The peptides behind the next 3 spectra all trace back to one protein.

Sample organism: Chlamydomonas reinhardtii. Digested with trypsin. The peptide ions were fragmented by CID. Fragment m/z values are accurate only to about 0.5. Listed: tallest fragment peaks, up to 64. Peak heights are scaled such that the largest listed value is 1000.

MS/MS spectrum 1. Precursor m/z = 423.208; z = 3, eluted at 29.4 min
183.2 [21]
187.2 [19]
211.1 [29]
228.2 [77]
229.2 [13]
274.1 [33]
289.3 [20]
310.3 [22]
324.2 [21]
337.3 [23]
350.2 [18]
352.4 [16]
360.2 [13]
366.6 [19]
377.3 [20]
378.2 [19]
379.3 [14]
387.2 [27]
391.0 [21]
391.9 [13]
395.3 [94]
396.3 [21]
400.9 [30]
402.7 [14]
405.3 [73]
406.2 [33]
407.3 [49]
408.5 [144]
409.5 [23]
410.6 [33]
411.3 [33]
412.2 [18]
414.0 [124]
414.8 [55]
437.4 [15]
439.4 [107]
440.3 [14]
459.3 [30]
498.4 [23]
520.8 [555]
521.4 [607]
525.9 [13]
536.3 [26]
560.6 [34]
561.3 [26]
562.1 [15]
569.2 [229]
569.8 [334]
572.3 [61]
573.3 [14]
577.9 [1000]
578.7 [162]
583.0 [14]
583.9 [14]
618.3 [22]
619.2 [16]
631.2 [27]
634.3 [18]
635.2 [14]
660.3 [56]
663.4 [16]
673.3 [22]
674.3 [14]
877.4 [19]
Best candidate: INYGFHEPYK [almost certain]
Fragment assignments: 211.1 [b2-NH3]; 228.2 [b2]; 310.3 [y2]; 337.3 [y5²⁺]; 407.3 [y3]; 439.4 [y7²⁺]; 520.8 [y8²⁺]; 536.3 [y4]; 561.3 [b9²⁺]; 569.2 [y9-H2O²⁺ or y9-NH3²⁺]; 577.9 [y9²⁺]; 673.3 [y5]

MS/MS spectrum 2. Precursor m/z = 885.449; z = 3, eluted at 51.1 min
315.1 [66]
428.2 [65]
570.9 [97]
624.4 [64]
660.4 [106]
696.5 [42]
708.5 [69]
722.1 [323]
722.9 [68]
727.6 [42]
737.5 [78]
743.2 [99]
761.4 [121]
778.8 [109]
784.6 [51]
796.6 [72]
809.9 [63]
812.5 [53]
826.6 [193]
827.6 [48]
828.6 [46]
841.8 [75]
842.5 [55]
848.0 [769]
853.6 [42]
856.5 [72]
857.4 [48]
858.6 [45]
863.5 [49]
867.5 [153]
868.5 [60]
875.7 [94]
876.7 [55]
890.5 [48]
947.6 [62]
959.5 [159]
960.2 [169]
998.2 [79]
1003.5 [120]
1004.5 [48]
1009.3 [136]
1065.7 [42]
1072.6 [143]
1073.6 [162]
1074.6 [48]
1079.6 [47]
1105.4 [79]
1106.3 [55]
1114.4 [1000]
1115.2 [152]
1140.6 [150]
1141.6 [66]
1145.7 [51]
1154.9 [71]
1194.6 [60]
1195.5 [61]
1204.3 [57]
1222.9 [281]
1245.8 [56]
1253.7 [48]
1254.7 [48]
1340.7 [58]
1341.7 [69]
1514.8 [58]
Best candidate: IPGC[+57.0215]PLVFC[+57.0215]TVNGVHLETPSEVTK [almost certain]
Fragment assignments: 428.2 [b4]; 570.9 [y10²⁺]; 660.4 [y6]; 708.5 [b13²⁺]; 737.5 [b7]; 743.2 [y20³⁺]; 761.4 [y7]; 826.6 [b15²⁺]; 848.0 [y23³⁺]; 890.5 [y8]; 947.6 [b17²⁺]; 959.5 [y17²⁺]; 998.2 [b18²⁺]; 1003.5 [y9]; 1004.5 [y9 M+1]; 1009.3 [y18²⁺]; 1065.7 [y19²⁺]; 1114.4 [y20²⁺]; 1140.6 [y10]; 1141.6 [y10 M+1]; 1204.3 [b22²⁺]; 1222.9 [y22²⁺]; 1340.7 [b12-H2O]; 1341.7 [b12-NH3]; 1514.8 [b14]

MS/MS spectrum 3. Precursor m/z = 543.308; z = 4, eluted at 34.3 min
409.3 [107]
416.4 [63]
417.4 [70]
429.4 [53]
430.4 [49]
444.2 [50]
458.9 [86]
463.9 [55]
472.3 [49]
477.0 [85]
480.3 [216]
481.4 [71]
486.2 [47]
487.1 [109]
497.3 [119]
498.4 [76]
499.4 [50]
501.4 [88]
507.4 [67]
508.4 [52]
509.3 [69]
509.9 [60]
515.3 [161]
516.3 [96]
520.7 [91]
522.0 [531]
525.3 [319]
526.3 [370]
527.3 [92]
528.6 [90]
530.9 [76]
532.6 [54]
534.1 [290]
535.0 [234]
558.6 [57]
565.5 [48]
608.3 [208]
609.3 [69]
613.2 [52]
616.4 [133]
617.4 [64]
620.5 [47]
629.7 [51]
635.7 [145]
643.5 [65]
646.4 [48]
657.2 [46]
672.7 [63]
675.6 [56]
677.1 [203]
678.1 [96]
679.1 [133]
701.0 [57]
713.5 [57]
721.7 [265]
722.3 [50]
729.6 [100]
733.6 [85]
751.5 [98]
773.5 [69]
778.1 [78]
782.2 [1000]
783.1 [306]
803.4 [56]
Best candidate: HEAAAQPLLRPEQLAELRK [almost certain]
Fragment assignments: 409.3 [b4]; 416.4 [y3]; 480.3 [b5]; 481.4 [b5 M+1]; 522.0 [y13³⁺]; 608.3 [b6]; 609.3 [b6 M+1]; 616.4 [y5]; 617.4 [y5 M+1]; 620.5 [y10²⁺]; 677.1 [y11²⁺]; 721.7 [b13²⁺]; 729.6 [y6]; 733.6 [y12²⁺]; 782.2 [y13²⁺]

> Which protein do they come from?
UTP23 sensor motif region domain-containing protein (CHLRE_11g480800v5, A0A2K3D8Q4).

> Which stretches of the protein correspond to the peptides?
INYGFHEPYK (18-27), IPGCPLVFCTVNGVHLETPSEVTK (179-202), HEAAAQPLLRPEQLAELRK (218-236).

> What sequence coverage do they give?
Covered: 53 of 354 residues = 15%.